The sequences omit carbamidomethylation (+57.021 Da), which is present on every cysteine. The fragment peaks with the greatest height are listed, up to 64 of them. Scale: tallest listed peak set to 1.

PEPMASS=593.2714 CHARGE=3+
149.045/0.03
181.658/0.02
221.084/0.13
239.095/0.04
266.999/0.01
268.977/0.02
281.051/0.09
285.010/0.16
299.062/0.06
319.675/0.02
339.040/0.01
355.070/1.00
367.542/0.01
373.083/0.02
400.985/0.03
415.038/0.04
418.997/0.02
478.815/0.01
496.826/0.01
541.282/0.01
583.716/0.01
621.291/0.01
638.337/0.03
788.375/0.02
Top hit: SDAGQTGHGANGSPAGTHR (60%)
Measured neutral mass: 1776.792 Da
Peaks accounted for:
y(5)	541.28
y(6) +P	638.34
y(6)++	319.68
y(17)++	788.38

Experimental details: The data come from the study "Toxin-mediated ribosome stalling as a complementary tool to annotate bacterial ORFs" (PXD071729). The sample originates from Mycobacterium tuberculosis H37Rv. The digestion used trypsin. Acquisition was done on Orbitrap Eclipse.